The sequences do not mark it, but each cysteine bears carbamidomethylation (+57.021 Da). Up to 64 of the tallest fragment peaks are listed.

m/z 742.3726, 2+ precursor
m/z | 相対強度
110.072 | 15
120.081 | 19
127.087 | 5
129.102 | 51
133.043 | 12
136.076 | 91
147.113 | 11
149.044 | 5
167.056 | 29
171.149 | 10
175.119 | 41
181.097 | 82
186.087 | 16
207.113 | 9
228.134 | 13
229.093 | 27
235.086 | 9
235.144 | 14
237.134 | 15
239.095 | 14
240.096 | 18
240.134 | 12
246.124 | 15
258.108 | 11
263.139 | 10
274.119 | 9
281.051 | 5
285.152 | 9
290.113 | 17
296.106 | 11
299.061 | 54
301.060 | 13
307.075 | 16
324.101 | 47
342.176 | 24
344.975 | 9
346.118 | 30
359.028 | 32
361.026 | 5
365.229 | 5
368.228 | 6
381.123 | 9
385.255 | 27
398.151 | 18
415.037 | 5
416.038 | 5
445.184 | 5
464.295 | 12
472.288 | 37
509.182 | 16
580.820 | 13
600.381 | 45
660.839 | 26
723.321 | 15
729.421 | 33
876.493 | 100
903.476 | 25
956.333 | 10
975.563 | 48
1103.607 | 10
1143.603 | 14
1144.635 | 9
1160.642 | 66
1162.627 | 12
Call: YCGQVFEKSPLR
Certainty: near certain
Next best: none
PTMs: only the fixed ones; Molecular formula: C66H102N18O19S; Theoretical neutral mass: 1482.7289 Da; Mass error: +1.2 ppm; Bond coverage: 10 of 11; Organism: Homo sapiens
Fragment matches: 120.081 [imm F]; 133.043 [imm C(cam)]; 136.076 [imm Y]; 175.119 [y1]; 186.087 [internal GQ]; 228.134 [internal QV]; 296.106 [a2]; 324.101 [b2]; 346.118 [internal CGQ]; 368.228 [y3-NH3]; 381.123 [b3]; 385.255 [y3]; 445.184 [internal CGQV]; 472.288 [y4]; 509.182 [b4]; 580.820 [y10²⁺]; 600.381 [y5]; 660.839 [y11²⁺]; 729.421 [y6]; 876.493 [y7]; 975.563 [y8]; 1103.607 [y9]; 1143.603 [y10-NH3]; 1160.642 [y10]

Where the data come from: Sample from Homo sapiens. The data were collected using HCD fragmentation.